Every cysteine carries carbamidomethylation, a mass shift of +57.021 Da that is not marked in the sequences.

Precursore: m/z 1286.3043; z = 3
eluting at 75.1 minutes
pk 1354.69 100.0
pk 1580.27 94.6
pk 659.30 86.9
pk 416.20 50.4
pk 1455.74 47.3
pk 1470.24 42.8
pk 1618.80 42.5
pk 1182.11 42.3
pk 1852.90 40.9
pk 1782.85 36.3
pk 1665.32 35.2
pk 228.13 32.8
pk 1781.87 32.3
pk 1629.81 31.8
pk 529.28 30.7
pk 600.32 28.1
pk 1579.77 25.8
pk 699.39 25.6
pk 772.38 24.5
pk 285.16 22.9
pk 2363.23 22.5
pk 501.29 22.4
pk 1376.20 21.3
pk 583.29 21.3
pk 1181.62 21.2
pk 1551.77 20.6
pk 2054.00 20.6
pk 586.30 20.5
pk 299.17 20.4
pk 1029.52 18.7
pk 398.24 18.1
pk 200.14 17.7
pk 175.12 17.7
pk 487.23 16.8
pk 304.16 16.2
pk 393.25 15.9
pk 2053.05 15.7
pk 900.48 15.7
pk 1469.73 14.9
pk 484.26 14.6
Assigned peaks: no ion series assigned
Interpretation: no peptide assigned
Measured neutral mass: 3855.891 Da

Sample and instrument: Sample details: organism: Metallosphaera javensis and Candidatus Micrarchaeota ARM-1; material: whole cells; treatment: co-culture with symbiont ARM-1. Proteins were cut into peptides with trypsin. Fragmentation by HCD; spectra measured on Orbitrap Exploris 480.